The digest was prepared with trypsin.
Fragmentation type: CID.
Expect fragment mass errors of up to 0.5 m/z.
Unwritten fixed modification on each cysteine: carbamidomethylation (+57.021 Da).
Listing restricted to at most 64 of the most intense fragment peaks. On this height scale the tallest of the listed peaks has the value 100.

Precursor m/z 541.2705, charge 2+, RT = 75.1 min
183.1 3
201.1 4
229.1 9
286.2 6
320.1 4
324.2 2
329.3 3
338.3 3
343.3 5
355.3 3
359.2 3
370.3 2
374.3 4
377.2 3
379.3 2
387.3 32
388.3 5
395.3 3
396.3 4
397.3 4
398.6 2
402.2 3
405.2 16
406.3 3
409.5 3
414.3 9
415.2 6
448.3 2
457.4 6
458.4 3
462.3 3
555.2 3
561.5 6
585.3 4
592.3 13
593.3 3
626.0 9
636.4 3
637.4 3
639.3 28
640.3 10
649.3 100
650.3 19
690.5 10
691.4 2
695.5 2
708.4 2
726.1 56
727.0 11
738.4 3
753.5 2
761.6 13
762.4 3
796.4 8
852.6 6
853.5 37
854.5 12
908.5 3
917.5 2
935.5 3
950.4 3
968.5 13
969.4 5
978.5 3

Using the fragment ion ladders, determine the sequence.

Taking the precursor at m/z 541.2705 with its charge of 2+, we get a neutral mass of 1080.526 Da.

In the y series, reading runs from the C-terminus and begins at water plus a proton (19.018):
y? 374.3: +355.3 = a gap that this step does not resolve
y? 592.3: +218.0 = a gap, perhaps A + F, or A + M(+15.99), or M + S
y? 649.3: +57.0 = G
y? 796.4: +147.1 = F
y? 853.5: +57.1 = G
y? 968.5: +115.0 = D
Delta (MH+ - last y): 113.0 = L/I

The b ladder begins at 1.007 (a proton) and is read from the N-terminus:
b2 229.1: +228.1 = a gap, perhaps D + L/I, or E + V, or M + P, or N + N
b3 286.2: +57.1 = G
b? 708.4: +422.2 = a gap that this step does not resolve
b? 935.5: +227.1 = a gap, perhaps A + R, or K/Q + V, or L/I + N
Last b -> MH+ - H2O (whole peptide): 128.0 = K/Q

Putting the steps together: LDGFG<218.0><227.1>(K/Q). This is not a full sequence. Any L could be I.

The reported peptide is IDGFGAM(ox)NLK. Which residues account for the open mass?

AM(ox) accounts for the 218.0 gap (calc. 218.073).
NL accounts for the 227.1 gap (calc. 227.127).
Whole peptide: calculated 1080.527 Da, measured 1080.526.

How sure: secure, 99%
Fragment ions: 374.3 = y3, 592.3 = y5, 649.3 = y6, 796.4 = y7, 853.5 = y8, 968.5 = y9, 229.1 = b2, 286.2 = b3, 708.4 = b7, 935.5 = b9, 950.4 = y9-H2O, 917.5 = b9-H2O, 201.1 = a2, 405.2 = a4, 462.3 = a5, 593.3 = y5 M+1, 650.3 = y6 M+1, 854.5 = y8 M+1, 969.4 = y9 M+1